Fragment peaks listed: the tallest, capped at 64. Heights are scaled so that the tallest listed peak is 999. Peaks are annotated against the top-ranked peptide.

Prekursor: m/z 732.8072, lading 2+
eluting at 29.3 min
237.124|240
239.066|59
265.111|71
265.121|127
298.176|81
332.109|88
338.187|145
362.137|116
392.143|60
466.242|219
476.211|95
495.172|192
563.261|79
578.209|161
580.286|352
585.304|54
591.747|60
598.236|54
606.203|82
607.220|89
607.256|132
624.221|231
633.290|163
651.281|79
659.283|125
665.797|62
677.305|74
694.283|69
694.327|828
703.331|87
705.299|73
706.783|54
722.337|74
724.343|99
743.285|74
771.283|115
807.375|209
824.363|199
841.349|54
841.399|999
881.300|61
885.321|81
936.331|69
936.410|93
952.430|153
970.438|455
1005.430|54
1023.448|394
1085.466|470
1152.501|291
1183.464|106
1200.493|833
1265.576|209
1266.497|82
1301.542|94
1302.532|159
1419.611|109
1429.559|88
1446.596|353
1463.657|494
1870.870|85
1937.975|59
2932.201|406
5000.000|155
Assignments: y2 (338.187); y3 (466.242); y4 (580.286); y5 (694.327); y6 (841.399); y7 (970.438); y8 (1085.466); y9 (1200.493); y10 (1301.542); y10++ (651.281); b2 (265.121); b4 (495.172); b5 (624.221); b6 (771.283); b7 (885.321); y4-NH3 (563.261); y5-NH3 (677.305); y6-NH3 (824.363); y7-H2O (952.430); y9-NH3 (1183.464); y9-H2O++ (591.747); b3-H2O (362.137); b5-H2O (606.203); a2 (237.124); a6 (743.285); int. TDD (332.109)
Peptide candidates:
1. YTDDEFNNQYR - 99%
Modified residues: none | Chemical formula: C63H85N17O24 | Theoretical neutral mass: 1463.5953 Da | Share of listed intensity explained: 56% | Neutral mass: 1463.600 Da | Order not fixed by the main ion series: Y10-R11

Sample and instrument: The sample material stems from Adineta vaga. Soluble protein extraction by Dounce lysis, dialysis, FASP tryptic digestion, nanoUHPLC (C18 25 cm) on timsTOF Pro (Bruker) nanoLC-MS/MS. Sample details: material: whole animal soluble protein extract. Cleaved with trypsin. Which instrument? timsTOF Pro.